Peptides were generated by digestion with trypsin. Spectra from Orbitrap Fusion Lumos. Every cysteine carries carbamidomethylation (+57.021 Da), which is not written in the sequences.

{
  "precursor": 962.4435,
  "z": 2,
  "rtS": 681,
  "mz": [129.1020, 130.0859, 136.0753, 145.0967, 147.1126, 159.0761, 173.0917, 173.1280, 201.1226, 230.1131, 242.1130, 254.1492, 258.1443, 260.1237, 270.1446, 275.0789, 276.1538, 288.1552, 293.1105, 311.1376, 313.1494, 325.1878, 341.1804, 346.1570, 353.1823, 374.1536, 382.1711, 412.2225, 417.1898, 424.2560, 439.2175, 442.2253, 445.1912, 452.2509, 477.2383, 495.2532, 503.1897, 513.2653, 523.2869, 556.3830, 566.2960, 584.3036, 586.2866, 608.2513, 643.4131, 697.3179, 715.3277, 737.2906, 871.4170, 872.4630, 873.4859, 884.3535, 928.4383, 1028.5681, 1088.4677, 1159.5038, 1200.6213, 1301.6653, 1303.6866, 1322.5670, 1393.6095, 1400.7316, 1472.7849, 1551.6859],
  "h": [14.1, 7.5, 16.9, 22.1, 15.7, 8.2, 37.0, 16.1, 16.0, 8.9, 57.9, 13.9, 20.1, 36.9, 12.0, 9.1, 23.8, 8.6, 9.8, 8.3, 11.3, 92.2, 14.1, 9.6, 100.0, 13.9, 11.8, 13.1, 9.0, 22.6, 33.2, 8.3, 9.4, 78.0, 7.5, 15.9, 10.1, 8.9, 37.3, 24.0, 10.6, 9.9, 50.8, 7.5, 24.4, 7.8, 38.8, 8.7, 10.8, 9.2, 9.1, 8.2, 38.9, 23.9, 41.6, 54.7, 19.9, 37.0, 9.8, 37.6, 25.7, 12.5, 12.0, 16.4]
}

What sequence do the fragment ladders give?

The precursor at m/z 962.4435 with charge 2+ has a neutral mass of 1922.872 Da.

y ions, from the C-terminus, starting at water plus a proton (19.018):
y1 147.1126: +128.0948 = K
y2 276.1538: +129.0412 = E
y3 439.2175: +163.0637 = Y
y4 586.2866: +147.0691 = F
y5 715.3277: +129.0411 = E
y 871.4170: +156.0893 = perhaps R, or G + V (order unknown)
y 928.4383: +57.0213 = G
y 1088.4677: +160.0294 = C(+57.02)
y 1159.5038: +71.0361 = A
y 1322.5670: +163.0632 = Y
y 1393.6095: +71.0425 = A
y 1551.6859: +158.0764 = perhaps A + S, or G + T (order unknown)
Final y -> MH+: 372.19 = residues not identified by this step

Take a proton (1.007) as the start and read the b series from the N-terminus:
b2 173.0917: +172.0844 = perhaps A + T (order unknown)
b3 260.1237: +87.0320 = S

The complement of y 1551.6859 lies 113.08 from b 260.1237: L/I

Together the steps give <172.0844>SL<158.0764>AYACG<156.0893>EFYEK, with each open stretch written as its mass. L is written for L/I.

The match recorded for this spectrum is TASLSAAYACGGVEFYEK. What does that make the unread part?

TA weighs 172.085, for the gap of 172.0844.
SA weighs 158.069, for the gap of 158.0764.
GV weighs 156.090, for the gap of 156.0893.
Calculated mass 1922.872 Da; observed 1922.872 Da.

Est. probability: 99%
Peak assignments:
129.10 → y1-H2O
130.09 → y1-NH3
136.08 → Y immonium
145.10 → a2
147.11 → y1
159.08 → internal-AS
173.09 → b2
173.13 → internal-SL-CO
201.12 → internal-SL
230.11 → internal-SAA
242.11 → b3-H2O
258.14 → y2-H2O
260.12 → b3
270.14 → internal-SLS-H2O
275.08 → internal-CGG
276.15 → y2
288.16 → internal-SLS
293.11 → internal-YE
311.14 → internal-FY
439.22 → y3
442.23 → b5-H2O
513.27 → b6-H2O
584.30 → b7-H2O
586.29 → y4
715.33 → y5
871.42 → y7
928.44 → y8
1088.47 → y9
1159.50 → y10
1322.57 → y11
1393.61 → y12
1551.69 → y14